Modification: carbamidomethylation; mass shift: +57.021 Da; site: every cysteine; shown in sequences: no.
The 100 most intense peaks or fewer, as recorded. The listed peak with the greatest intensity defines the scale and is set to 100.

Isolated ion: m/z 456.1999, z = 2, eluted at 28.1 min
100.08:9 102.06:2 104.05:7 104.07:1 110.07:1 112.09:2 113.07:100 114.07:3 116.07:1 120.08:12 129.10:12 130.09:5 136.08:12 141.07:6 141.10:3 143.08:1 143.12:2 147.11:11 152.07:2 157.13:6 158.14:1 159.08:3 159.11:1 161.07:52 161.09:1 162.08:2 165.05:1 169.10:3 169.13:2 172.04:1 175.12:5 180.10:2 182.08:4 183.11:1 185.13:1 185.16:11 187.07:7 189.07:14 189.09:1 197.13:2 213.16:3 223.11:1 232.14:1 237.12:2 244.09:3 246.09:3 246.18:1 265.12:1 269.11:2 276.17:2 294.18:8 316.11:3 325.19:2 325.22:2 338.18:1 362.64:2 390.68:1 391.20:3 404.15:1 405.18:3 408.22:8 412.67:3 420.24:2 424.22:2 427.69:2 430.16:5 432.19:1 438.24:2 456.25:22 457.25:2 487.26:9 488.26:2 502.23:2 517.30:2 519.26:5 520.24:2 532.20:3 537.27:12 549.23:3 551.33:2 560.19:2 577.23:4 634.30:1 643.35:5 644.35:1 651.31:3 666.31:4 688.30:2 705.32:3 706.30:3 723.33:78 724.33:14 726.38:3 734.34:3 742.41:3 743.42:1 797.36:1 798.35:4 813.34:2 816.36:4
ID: GMGEENFK
Confidence: confident
Formula: C38H58N10O14S
Theoretical neutral mass: 910.3855 Da
Precursor error: -0.2 ppm
Matched intensity: 48%
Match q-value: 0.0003
Measured neutral mass: 910.385 Da
Fragment assignments: immonium E (102.06); immonium M (104.05); immonium F (120.08); y1-H2O (129.10); y1-NH3 (130.09); y1 (147.11); internal-GE-CO (159.08); a2 (161.07); a2 iso1 (162.08); internal-GE (187.07); b2 (189.07); internal-EN (244.09); b3 (246.09); y2-H2O (276.17); y2 (294.18); internal-GEE (316.11); y3-NH3 (391.20); y3 (408.22); y7(2+) (427.69); internal-GEEN (430.16); y4-H2O (519.26); y4-NH3 (520.24); y4 (537.27); y5 (666.31); y6-H2O (705.32); y6-NH3 (706.30); y6 (723.33); y6 iso1 (724.33)

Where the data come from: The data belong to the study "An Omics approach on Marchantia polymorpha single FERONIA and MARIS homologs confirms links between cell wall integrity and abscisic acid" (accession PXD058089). Organism(s): Marchantia polymorpha. The sample: run type: fraction series; material: thallus with rhizoids; pooled conditions: Tak-1, Tak-2, Mpfer-1, Mpmri-1; extract: strong cation exchange fractionation; fraction: SCX fraction 6. Proteins were proteolysed with trypsin. Acquisition: HCD on Q Exactive Plus.